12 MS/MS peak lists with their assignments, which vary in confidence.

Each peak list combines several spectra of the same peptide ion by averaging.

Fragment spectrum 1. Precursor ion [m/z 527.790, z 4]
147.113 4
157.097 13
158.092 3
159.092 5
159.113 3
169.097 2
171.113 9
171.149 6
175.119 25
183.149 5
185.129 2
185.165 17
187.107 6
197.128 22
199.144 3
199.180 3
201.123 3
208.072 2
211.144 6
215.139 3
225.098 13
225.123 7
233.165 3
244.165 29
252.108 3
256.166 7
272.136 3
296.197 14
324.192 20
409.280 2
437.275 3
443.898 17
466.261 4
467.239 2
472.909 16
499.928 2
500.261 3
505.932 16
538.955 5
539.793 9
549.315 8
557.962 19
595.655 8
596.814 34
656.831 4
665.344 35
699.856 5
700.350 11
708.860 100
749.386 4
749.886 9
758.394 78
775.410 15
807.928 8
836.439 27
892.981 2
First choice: E[Glu->pyro-Glu]LVLGVVSHNFRPEFINR
Confidence: confident, 99%
Bond coverage: 13 of 17
Labelled peaks: 157.097 int(GV), 158.092 y1-NH3, 159.113 int(VS-CO), 169.097 int(VS-H2O), 171.113 int(LG), 171.149 int(VV-CO), 175.119 y1, 187.107 int(VS), 197.128 a2, 199.144 int(VV), 225.098 int(SH), 225.123 b2, 252.108 int(HN), 256.166 int(GVV), 272.136 y2-NH3, 296.197 a3, 324.192 b3, 409.280 a4, 437.275 b4, 443.898 y10³⁺, 466.261 y7²⁺, 472.909 y11³⁺, 505.932 y12³⁺, 538.955 y13³⁺, 539.793 y8²⁺, 549.315 y4, 557.962 y14³⁺, 595.655 y15³⁺, 596.814 y9²⁺, 656.831 y10-NH3²⁺, 665.344 y10²⁺, 699.856 y11-H2O²⁺, 700.350 y11-NH3²⁺, 708.860 y11²⁺, 749.386 y12-H2O²⁺, 749.886 y12-NH3²⁺, 758.394 y12²⁺, 775.410 y6, 807.928 y13²⁺, 836.439 y14²⁺, 892.981 y15²⁺

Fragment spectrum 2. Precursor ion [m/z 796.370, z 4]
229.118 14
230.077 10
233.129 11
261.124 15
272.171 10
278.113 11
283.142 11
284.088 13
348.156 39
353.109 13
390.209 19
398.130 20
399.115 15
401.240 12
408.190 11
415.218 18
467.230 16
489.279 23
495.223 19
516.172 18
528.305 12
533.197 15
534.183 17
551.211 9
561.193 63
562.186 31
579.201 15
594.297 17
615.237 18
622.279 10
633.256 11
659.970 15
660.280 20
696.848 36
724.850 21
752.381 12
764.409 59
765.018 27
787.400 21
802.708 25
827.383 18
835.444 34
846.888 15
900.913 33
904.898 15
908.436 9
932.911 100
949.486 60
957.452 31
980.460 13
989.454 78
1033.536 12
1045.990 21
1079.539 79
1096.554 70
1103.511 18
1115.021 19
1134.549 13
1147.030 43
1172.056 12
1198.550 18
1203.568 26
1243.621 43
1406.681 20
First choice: EGDNYVVLSDILGDEDHLGDM[Oxidation]DFKVAGSR
Confidence: fairly confident, 90%
Bond coverage: 12 of 28
Labelled peaks: 229.118 int(DI), 230.077 int(DN), 278.113 int(NY), 284.088 b3-H2O, 390.209 y4, 398.130 b4-H2O, 399.115 b4-NH3, 415.218 int(VLSD), 489.279 y5, 495.223 int(EDHL), 551.211 a5, 561.193 b5-H2O, 562.186 b5-NH3, 579.201 b5, 622.279 y17³⁺, 659.970 y18³⁺, 724.850 y13²⁺, 765.018 y21³⁺, 802.708 y22³⁺, 846.888 y15²⁺, 900.913 y17-CH4SO²⁺, 932.911 y17²⁺, 957.452 y18-CH4SO²⁺, 980.460 y18-H2O²⁺, 989.454 y18²⁺, 1045.990 y19²⁺, 1103.511 y20²⁺, 1115.021 y21-CH4SO²⁺, 1134.549 y11-CH4SO, 1147.030 y21²⁺, 1198.550 y11, 1203.568 y22²⁺

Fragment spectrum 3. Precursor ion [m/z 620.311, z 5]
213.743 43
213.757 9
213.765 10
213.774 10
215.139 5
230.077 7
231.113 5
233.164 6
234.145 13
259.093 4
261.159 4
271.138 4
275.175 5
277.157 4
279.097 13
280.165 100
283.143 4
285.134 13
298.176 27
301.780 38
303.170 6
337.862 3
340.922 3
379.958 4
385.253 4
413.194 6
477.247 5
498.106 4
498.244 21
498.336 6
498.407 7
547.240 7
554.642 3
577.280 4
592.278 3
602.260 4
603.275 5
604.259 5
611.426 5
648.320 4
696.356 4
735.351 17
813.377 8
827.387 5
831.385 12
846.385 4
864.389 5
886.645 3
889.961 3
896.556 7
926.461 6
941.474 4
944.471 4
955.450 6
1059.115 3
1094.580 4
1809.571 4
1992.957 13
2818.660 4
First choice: DNPTALFHQLC[Carbamidomethyl]GDRPATLLLESADIDSK
Confidence: fairly confident, 90%
Bond coverage: 7 of 27
Labelled peaks: 230.077 b2, 234.145 y2, 577.280 y5, 648.320 y6, 735.351 y7, 813.377 b14²⁺, 846.385 y8-H2O, 864.389 y8

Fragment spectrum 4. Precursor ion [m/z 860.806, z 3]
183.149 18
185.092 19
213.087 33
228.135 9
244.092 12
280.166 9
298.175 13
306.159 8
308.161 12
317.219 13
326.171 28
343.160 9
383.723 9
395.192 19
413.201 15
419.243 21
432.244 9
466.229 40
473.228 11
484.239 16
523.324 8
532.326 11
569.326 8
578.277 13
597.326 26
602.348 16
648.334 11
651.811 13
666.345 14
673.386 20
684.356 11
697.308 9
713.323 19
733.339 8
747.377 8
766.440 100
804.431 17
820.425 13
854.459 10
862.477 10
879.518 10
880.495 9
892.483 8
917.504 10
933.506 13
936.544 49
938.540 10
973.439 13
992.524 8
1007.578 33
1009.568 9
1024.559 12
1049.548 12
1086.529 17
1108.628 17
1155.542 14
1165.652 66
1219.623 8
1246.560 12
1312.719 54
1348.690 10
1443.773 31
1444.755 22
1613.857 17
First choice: DPISALSLGLGLMFGTAGLPHILMR
Confidence: confident, 99%
Bond coverage: 21 of 24
Labelled peaks: 185.092 a2, 213.087 b2, 228.135 int(GLG), 298.175 a3, 306.159 y2, 308.161 b3-H2O, 326.171 b3, 383.723 y6²⁺, 395.192 b4-H2O, 413.201 b4, 419.243 y3, 466.229 b5-H2O, 484.239 b5, 532.326 y4, 569.326 a6, 597.326 b6, 666.345 b7-H2O, 684.356 b7, 766.440 y6, 854.459 b9, 879.518 y7, 892.483 y17²⁺, 936.544 y8, 1007.578 y9, 1024.559 b11, 1108.628 y10, 1165.652 y11, 1312.719 y12, 1443.773 y13, 1444.755 y13 isotope, 1613.857 y15

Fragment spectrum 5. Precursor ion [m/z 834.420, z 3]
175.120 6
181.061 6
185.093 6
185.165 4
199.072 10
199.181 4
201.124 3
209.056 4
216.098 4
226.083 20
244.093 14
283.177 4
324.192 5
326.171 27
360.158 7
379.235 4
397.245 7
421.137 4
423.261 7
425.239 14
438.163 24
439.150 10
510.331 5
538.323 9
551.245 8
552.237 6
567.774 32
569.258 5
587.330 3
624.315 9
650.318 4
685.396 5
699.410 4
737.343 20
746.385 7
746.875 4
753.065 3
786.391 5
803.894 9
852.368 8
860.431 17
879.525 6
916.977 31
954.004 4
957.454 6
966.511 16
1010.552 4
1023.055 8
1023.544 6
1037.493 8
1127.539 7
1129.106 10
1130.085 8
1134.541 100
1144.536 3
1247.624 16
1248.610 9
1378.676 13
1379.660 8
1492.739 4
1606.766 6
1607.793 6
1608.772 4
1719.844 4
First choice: EN[Deamidated]PDLVLLDIMLPGKDGMTIC[Carbamidomethyl]R
Confidence: confident, 99%
Bond coverage: 14 of 21
Labelled peaks: 175.120 y1, 283.177 int(PGK), 326.171 int(PDL), 360.158 int(DIM), 425.239 int(PDLV), 439.150 b4-H2O, 538.323 int(PDLVL), 552.237 b5-H2O, 567.774 y10²⁺, 624.315 y11²⁺, 737.343 y6, 746.385 y13²⁺, 746.875 y13²⁺ isotope, 753.065 y20³⁺, 803.894 y14²⁺, 852.368 y7, 860.431 y15²⁺, 916.977 y16²⁺, 966.511 y17²⁺, 1023.055 y18²⁺, 1023.544 y18²⁺ isotope, 1037.493 y9, 1129.106 y20²⁺, 1134.541 y10, 1247.624 y11, 1248.610 y11 isotope, 1378.676 y12, 1379.660 y12 isotope, 1606.766 y14, 1607.793 y14 isotope, 1608.772 y14 2nd isotope, 1719.844 y15

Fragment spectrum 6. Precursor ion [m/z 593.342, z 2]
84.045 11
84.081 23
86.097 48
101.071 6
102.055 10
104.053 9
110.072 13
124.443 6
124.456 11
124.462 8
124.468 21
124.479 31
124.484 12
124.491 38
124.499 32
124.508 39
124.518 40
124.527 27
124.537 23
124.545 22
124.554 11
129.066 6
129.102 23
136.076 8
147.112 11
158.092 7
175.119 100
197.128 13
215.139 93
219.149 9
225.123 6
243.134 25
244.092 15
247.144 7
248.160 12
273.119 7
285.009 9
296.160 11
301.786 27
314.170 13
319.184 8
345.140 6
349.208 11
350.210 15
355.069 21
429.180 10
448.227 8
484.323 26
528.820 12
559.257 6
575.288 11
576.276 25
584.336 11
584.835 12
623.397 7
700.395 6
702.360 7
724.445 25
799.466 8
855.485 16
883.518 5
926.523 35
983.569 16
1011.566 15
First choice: EIAMTRPIVR
Confidence: confident, 99%
Bond coverage: 5 of 9
Labelled peaks: 84.045 E-H2O immonium, 86.097 L/I immonium, 102.055 a1, 104.053 M immonium, 158.092 y1-NH3, 175.119 y1, 215.139 a2, 225.123 b2-H2O, 243.134 b2, 296.160 b3-H2O, 314.170 b3, 484.323 y4, 528.820 y9²⁺, 584.336 p-H2O²⁺, 584.835 p-H2O²⁺ isotope, 623.397 y5-NH3, 702.360 b6, 724.445 y6-NH3, 855.485 y7-NH3, 926.523 y8-NH3, 983.569 a9, 1011.566 b9

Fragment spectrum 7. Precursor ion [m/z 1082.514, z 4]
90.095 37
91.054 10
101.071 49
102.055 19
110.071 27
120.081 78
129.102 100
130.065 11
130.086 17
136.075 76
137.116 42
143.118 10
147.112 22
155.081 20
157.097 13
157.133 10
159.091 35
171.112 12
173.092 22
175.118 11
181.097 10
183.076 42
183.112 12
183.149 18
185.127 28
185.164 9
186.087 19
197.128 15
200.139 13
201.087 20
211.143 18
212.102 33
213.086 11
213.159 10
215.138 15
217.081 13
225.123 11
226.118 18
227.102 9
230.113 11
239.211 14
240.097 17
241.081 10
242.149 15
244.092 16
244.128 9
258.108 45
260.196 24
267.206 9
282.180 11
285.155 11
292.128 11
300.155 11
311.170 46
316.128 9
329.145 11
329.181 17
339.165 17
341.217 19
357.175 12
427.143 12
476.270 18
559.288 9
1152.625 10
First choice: EAGVQEADFLAN[Deamidated]VDKLSEDAFDDQC[Carbamidomethyl]TGANPRYPLISELK
Confidence: tentative, 45%
Close rivals: EAGVQEADFLANVDKLSEDAFDDQC[Carbamidomethyl]TGAN[Deamidated]PRYPLISELK [doubtful, 15%]; anything else [tentative, 40%]
Labelled peaks (best match): 101.071 Q immonium, 102.055 a1, 120.081 F immonium, 129.102 y1-H2O, 130.086 y1-NH3, 136.075 Y immonium, 147.112 y1, 173.092 a2, 183.076 b2-H2O, 201.087 b2, 230.113 a3, 240.097 b3-H2O, 258.108 b3, 260.196 y2, 285.155 int(GVQ), 300.155 int(LAN[Deamidated]), 329.145 int(QEA), 329.181 a4, 339.165 b4-H2O, 357.175 b4, 476.270 y4

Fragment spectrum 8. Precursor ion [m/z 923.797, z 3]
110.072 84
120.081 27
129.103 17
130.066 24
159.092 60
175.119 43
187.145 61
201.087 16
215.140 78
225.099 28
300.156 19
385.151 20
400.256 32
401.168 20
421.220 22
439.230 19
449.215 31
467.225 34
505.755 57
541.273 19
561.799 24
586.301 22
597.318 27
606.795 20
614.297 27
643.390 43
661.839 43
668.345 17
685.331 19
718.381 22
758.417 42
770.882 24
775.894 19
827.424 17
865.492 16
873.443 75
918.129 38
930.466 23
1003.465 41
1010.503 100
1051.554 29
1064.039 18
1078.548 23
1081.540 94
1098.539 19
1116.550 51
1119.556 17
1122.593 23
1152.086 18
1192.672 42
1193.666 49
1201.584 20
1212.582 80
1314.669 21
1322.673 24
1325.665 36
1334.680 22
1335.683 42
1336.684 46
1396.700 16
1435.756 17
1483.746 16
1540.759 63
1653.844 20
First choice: ELSHFANGFLIGSALMAHDDLNAAVR
Confidence: confident, 99%
Bond coverage: 16 of 25
Labelled peaks: 110.072 H immonium, 120.081 F immonium, 175.119 y1, 215.140 a2, 225.099 int(SH), 439.230 a4, 449.215 b4-H2O, 467.225 b4, 505.755 y9²⁺, 541.273 y10²⁺, 586.301 a5, 606.795 y11²⁺, 614.297 b5, 643.390 y6, 685.331 b6, 758.417 y7, 770.882 y15²⁺, 827.424 y16²⁺, 873.443 y8, 918.129 p-NH3³⁺, 1003.465 b9, 1010.503 y9, 1078.548 y21²⁺, 1081.540 y10, 1098.539 b10-H2O, 1116.550 b10, 1152.086 y22²⁺, 1212.582 y11, 1325.665 y12, 1396.700 y13, 1483.746 y14, 1540.759 y15, 1653.844 y16

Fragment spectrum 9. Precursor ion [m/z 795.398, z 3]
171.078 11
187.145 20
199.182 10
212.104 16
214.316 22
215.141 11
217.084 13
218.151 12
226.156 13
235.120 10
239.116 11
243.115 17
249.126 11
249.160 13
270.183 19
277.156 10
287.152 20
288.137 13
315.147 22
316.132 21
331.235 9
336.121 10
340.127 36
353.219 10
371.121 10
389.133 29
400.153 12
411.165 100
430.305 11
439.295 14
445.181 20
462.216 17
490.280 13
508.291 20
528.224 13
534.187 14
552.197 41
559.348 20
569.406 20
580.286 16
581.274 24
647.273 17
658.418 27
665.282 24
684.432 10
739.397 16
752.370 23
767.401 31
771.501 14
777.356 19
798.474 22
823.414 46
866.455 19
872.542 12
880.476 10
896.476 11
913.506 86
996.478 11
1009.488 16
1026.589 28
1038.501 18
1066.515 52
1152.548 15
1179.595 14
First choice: EHDPMEIWATQSSTLVEVLAK
Confidence: fairly confident, 90%
Bond coverage: 7 of 20
Labelled peaks: 218.151 y2, 239.116 a2, 331.235 y3, 430.305 y4, 559.348 y5, 658.418 y6, 771.501 y7, 872.542 y8

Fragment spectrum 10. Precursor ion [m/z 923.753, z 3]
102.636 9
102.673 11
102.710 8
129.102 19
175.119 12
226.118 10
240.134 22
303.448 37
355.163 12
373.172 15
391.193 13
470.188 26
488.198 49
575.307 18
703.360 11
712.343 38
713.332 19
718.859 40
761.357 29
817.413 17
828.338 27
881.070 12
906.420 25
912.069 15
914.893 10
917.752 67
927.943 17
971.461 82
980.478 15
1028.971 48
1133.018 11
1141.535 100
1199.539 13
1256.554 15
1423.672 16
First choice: EKDDPQN[Deamidated]STTTDTGETPRIEGFSSR
Confidence: fairly confident, 90%
Bond coverage: 9 of 24
Labelled peaks: 175.119 y1, 226.118 int(PQ), 240.134 b2-H2O, 355.163 b3-H2O, 373.172 b3, 470.188 b4-H2O, 488.198 b4, 575.307 y10²⁺, 718.859 y13²⁺, 828.338 b7, 917.752 p-H2O³⁺, 927.943 y17²⁺, 971.461 y18²⁺, 1028.971 y19²⁺, 1133.018 y21-NH3²⁺, 1141.535 y21²⁺, 1256.554 y23²⁺

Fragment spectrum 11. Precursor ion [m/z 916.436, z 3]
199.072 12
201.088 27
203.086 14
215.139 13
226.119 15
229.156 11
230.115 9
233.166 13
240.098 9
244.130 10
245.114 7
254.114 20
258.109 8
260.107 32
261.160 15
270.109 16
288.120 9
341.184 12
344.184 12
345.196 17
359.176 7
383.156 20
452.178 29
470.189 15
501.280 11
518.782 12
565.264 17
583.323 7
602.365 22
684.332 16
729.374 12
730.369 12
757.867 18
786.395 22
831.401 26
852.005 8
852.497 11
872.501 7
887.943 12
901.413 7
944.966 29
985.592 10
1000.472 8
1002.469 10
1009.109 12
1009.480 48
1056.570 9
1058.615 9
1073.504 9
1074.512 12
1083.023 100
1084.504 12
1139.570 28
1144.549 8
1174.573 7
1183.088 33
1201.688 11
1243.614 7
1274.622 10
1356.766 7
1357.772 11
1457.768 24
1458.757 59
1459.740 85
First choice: E[Glu->pyro-Glu]AAESLFENLFFSEDRYDLSAVGR
Confidence: confident, 99%
Bond coverage: 12 of 23
Labelled peaks: 201.088 int(AE), 226.119 a3, 233.166 int(LF-CO), 254.114 b3, 261.160 int(LF), 270.109 int(AES-H2O), 288.120 int(AES), 383.156 b4, 452.178 b5-H2O, 470.189 b5, 518.782 y9²⁺, 565.264 b6-H2O, 602.365 y6, 684.332 y12²⁺, 757.867 y13²⁺, 831.401 y14²⁺, 887.943 y15²⁺, 944.966 y16²⁺, 1000.472 y17-H2O²⁺, 1009.480 y17²⁺, 1074.512 y18-NH3²⁺, 1083.023 y18²⁺, 1139.570 y19²⁺, 1174.573 y20-NH3²⁺, 1183.088 y20²⁺, 1274.622 y22-NH3²⁺

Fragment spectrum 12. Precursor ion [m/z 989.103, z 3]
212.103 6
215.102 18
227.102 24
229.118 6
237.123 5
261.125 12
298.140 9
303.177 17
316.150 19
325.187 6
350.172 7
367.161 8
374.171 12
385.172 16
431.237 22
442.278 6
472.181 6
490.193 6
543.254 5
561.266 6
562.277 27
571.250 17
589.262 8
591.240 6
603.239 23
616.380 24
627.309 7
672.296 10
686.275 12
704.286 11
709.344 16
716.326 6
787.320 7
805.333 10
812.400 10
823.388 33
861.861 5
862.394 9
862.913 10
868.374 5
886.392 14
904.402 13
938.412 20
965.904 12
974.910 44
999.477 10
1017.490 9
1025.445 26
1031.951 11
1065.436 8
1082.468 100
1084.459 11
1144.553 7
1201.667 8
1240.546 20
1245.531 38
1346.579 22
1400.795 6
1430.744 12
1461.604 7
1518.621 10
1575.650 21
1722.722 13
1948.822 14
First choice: DVTSWTDVLPEFGGDTYGSDNFMQQR
Confidence: confident, 99%
Bond coverage: 20 of 25
Labelled peaks: 215.102 b2, 227.102 int(PE), 298.140 b3-H2O, 303.177 y2, 316.150 b3, 374.171 int(PEF), 385.172 b4-H2O, 431.237 y3, 490.193 int(SWTD), 561.266 a5, 562.277 y4, 571.250 b5-H2O, 589.262 b5, 603.239 int(PEFGGD), 672.296 b6-H2O, 709.344 y5, 787.320 b7-H2O, 805.333 b7, 823.388 y6, 861.861 y15²⁺, 886.392 b8-H2O, 904.402 b8, 938.412 y7, 965.904 y17-H2O²⁺, 974.910 y17²⁺, 999.477 b9-H2O, 1017.490 b9, 1025.445 y8, 1065.436 y9-NH3, 1082.468 y9, 1245.531 y10, 1346.579 y11, 1461.604 y12, 1518.621 y13, 1575.650 y14, 1722.722 y15, 1948.822 y17

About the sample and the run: Sample from Escherichia coli. Fragmentation mode: HCD.